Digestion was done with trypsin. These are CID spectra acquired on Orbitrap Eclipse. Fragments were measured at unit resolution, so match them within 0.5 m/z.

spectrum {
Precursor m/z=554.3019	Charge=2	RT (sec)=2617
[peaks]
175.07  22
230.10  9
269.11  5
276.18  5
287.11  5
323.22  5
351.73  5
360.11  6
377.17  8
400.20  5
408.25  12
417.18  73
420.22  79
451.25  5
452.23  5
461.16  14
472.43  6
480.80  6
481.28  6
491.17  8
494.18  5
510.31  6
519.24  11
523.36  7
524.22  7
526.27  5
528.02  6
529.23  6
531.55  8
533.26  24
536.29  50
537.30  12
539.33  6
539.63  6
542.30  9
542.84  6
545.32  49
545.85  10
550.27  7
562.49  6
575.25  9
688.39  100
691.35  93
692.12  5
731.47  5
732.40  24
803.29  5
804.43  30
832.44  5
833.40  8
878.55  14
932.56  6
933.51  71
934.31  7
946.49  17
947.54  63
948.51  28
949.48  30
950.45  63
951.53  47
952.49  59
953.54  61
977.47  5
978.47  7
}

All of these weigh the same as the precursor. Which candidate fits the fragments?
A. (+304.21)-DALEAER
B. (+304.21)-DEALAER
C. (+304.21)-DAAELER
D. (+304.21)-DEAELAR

Option C, (+304.21)-DAAELER. b and y ions with a match: 6 for A, 5 for B, 10 for C and 4 for D.

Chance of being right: 0.99
Fragment annotation:
- y1, 175.07
- y3, 417.18
- y6, 688.39
- b1, 420.22
- b2, 491.17
- b4, 691.35
- b5, 804.43
- b6, 933.51
- y2-17, 287.11
- y3-17, 400.20
- precursor-18^2, 545.32
- b6 isotope, 934.31